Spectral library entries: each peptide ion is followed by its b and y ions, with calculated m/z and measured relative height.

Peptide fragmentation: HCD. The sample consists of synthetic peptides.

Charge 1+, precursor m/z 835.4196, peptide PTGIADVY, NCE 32
555.277;100 [b6]
256.129;84 [b3]
369.213;55 [b4]
440.250;33 [b5]
199.108;27 [b2]
654.346;18 [b7]
281.150;6 [y2]
396.177;5 [y3]
182.081;3 [y1]

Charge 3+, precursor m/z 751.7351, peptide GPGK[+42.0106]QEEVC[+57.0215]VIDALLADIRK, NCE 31
715.446;100 [y6]
1014.594;98 [y9]
602.362;85 [y5]
416.298;84 [y3]
867.421;57 [b8]
899.567;50 [y8]
1027.451;49 [b9]
828.530;47 [y7]
1126.520;44 [b10]
382.208;28 [b4]
531.325;27 [y4]
563.763;25 [b10 2+]
514.229;24 [b9 2+]
768.352;24 [b7]
510.267;13 [b5]
620.306;13 [b11 2+]
872.469;11 [y15 2+]
358.227;10 [y6 2+]
507.801;10 [y9 2+]
639.310;10 [b6]
434.214;9 [b8 2+]
564.343;9 [y10 2+]
807.948;9 [y14 2+]
1050.062;9 [y18 2+]
1226.747;9 [y11]
1425.668;9 [b13]
155.081;8 [b2]
384.680;8 [b7 2+]
414.769;8 [y7 2+]
450.287;8 [y8 2+]
677.819;8 [b12 2+]
693.892;8 [y12 2+]
1386.777;8 [y12]
303.214;7 [y2]
713.338;7 [b13 2+]
743.427;6 [y13 2+]
1239.604;5 [b11]
1354.631;4 [b12]
147.113;2 [y1]
1021.551;2 [y17 2+]
212.103;1 [b3]

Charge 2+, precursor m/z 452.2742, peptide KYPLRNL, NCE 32
612.383;100 [y5]
775.446;22 [y6]
306.695;10 [y5 2+]
292.166;6 [b2]
515.330;5 [y4]
402.246;2 [y3]

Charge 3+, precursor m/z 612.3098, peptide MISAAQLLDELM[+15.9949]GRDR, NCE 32
795.899;100 [y14 2+]
716.864;14 [y12 2+]
245.132;12 [b2]
852.441;12 [y15 2+]
446.719;10 [y7 2+]
752.383;10 [y13 2+]
175.119;9 [y1]
617.316;7 [y10 2+]
681.346;5 [y11 2+]
560.774;4 [y9 2+]
332.164;3 [b3]
892.431;3 [y7]

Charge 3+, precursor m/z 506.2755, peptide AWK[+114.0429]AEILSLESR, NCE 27
591.310;100 [y5]
813.425;36 [b6]
704.394;29 [y6]
504.278;25 [y4]
391.194;24 [y3]
700.341;20 [b5]
262.151;10 [y2]
500.262;9 [b3]
630.351;9 [y10 2+]
258.124;7 [b2]
352.701;6 [y6 2+]
296.158;5 [y5 2+]
407.216;4 [b6 2+]
926.509;4 [b7]
175.119;3 [y1]
571.299;3 [b4]
817.478;3 [y7]
252.642;2 [y4 2+]
350.674;2 [b5 2+]
463.758;2 [b7 2+]
507.274;2 [b8 2+]
723.391;2 [y11 2+]
946.520;2 [y8]
1013.541;2 [b8]

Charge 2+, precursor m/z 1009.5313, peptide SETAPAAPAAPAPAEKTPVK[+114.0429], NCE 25
1390.769;100 [y13]
815.462;82 [y6]
1151.642;47 [y10]
628.294;33 [b7]
457.277;21 [y3]
867.421;17 [b10]
695.888;14 [y13 2+]
1629.896;13 [y16]
983.552;12 [y8]
850.970;11 [y17 2+]
1561.786;11 [b17]
901.494;10 [y18 2+]
1222.679;9 [y11]
557.257;8 [b6]
1461.806;8 [y14]
318.130;7 [b3]
389.167;7 [b4]
217.082;5 [b2]

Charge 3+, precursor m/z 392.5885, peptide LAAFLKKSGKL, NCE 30
531.837;100 [y10 2+]
532.345;90 [y5]
496.319;72 [y9 2+]
660.440;50 [y6]
460.800;45 [y8 2+]
773.524;32 [y7]
185.128;27 [b2]
387.266;15 [y7 2+]
404.250;14 [y4]
256.166;11 [b3]
522.832;11 [b10 2+]
260.197;9 [y2]
920.593;9 [y8]
330.724;7 [y6 2+]
403.234;7 [b4]
132.102;4 [y1]
916.561;3 [b9]
317.218;2 [y3]
458.784;2 [b9 2+]

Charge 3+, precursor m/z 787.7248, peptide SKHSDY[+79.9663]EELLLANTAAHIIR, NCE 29
585.229;100 [b9 2+]
641.771;85 [b10 2+]
966.548;65 [y9]
895.511;60 [y8]
1079.632;42 [y10]
1169.451;39 [b9]
1282.535;31 [b10]
680.420;29 [y6]
528.687;28 [b8 2+]
698.313;27 [b11 2+]
609.383;26 [y5]
733.832;23 [b12 2+]
781.468;23 [y7]
175.119;20 [y1]
1004.991;17 [y17 2+]
538.346;15 [y4]
1056.367;13 [b8]
483.778;9 [y9 2+]
540.320;8 [y10 2+]
1073.520;8 [y18 2+]
216.134;7 [b2]
841.377;7 [b14 2+]
980.944;6 [b17 2+]
1192.716;6 [y11]
448.259;5 [y8 2+]
596.862;5 [y11 2+]
401.287;4 [y3]
440.225;4 [b4]

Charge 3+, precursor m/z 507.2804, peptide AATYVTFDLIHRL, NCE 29
557.324;100 [y9 2+]
507.790;89 [y8 2+]
425.262;84 [y3]
143.081;58 [b2]
538.346;48 [y4]
1014.573;43 [y8]
638.856;37 [y10 2+]
766.457;34 [y6]
689.380;31 [y11 2+]
457.266;30 [y7 2+]
244.129;26 [b3]
913.525;26 [y7]
288.203;25 [y2]
651.430;25 [y5]
1113.641;15 [y9]
326.219;12 [y5 2+]
269.677;11 [y4 2+]
383.732;11 [y6 2+]
213.135;8 [y3 2+]
724.898;6 [y12 2+]
694.870;5 [b12 2+]
132.102;3 [y1]
407.193;2 [b4]
506.261;1 [b5]

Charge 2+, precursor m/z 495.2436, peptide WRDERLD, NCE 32
372.183;100 [b5 2+]
532.273;94 [y4]
458.215;68 [b3]
647.299;54 [y5]
403.230;20 [y3]
428.725;20 [b6 2+]
587.257;18 [b4]
134.045;13 [y1]
343.188;12 [b2]
402.204;11 [y6 2+]
247.129;8 [y2]
743.358;5 [b5]

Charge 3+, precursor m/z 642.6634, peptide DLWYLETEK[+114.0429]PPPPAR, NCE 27
634.367;100 [y6]
317.687;34 [y6 2+]
537.314;29 [y5]
756.396;17 [y12 2+]
849.436;16 [y13 2+]
415.198;13 [b3]
229.118;11 [b2]
440.262;10 [y4]
674.865;10 [y11 2+]
438.756;9 [y7 2+]
175.119;7 [y1]
618.323;7 [y10 2+]
578.261;6 [b4]
1106.595;6 [y9]
553.801;5 [y9 2+]
876.505;5 [y7]
269.161;4 [y5 2+]
343.209;4 [y3]
691.345;4 [b5]
840.917;4 [b13 2+]
820.388;3 [b6]
921.435;3 [b7]
1005.548;3 [y8]
792.391;2 [b12 2+]
1235.638;2 [y10]

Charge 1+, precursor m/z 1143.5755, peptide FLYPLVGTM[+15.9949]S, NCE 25
720.360;100 [y7]
733.428;42 [b6]
883.423;24 [y8]
510.223;17 [y5]
634.360;11 [b5]
790.450;7 [b7]
1038.533;7 [b9]
891.497;6 [b8]
424.223;5 [b3]
411.154;4 [y4]
521.276;4 [b4]
261.160;3 [b2]
253.085;2 [y2]
354.133;2 [y3]
623.307;1 [y6]

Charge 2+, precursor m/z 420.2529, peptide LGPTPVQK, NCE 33
471.293;100 [y4]
726.414;40 [y7]
171.113;36 [b2]
335.200;26 [y6 2+]
275.171;21 [y2]
572.340;20 [y5]
147.113;16 [y1]
669.393;14 [y6]
374.240;8 [y3]
236.150;5 [y4 2+]
363.711;2 [y7 2+]
286.674;1 [y5 2+]